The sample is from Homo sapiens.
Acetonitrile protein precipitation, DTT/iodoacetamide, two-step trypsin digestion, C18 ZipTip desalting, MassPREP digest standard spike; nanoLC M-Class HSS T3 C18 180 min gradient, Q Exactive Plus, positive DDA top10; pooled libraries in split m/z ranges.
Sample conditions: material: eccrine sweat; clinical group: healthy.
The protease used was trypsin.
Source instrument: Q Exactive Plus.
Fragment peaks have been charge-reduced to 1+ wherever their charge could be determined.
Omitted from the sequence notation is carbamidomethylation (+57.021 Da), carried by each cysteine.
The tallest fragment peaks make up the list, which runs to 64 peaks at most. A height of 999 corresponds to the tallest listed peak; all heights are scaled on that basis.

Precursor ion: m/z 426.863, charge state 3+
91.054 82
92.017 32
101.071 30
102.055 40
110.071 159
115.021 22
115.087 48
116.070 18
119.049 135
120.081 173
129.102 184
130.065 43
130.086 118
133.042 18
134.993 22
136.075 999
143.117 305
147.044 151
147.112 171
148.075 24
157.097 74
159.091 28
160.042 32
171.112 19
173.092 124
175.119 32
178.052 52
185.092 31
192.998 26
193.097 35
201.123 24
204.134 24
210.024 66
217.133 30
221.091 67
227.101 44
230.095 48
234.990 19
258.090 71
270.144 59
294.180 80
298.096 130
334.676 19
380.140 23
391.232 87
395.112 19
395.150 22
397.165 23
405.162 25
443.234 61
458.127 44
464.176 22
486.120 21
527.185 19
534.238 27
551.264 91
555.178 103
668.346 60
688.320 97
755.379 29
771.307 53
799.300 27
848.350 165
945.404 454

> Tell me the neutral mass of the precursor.
1277.567 Da, found by subtracting 1.00728 from the m/z and multiplying the difference by 3.

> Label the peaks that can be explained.
y1 (147.112), y2 (294.180), y3 (391.232), y4 (551.264), y5 (688.320), y6 (848.350), y7 (945.404), b2 (221.091), y1-H2O (129.102), y1-NH3 (130.086), y4-NH3 (534.238), a2 (193.097), internal GL-CO (143.117), internal GL (171.112), internal PC-CO (230.095), internal PC (258.090), internal CH (298.096), internal PCH (395.150), internal CHC (458.127), internal PCHC (555.178), internal PCHCPF (799.300), immonium H (110.071), immonium F (120.081), immonium C(cam) (133.042), immonium Y (136.075)

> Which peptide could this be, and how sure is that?
YGLPCHCPFK
Match confidence: 0.99

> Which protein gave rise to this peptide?
Ganglioside GM2 activator (GM2A, P17900), residues 132 to 141.

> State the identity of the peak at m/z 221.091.
The peak at m/z 221.091 is b2: the first 2 residues (YG), charge 1+.

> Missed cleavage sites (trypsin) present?
None were missed.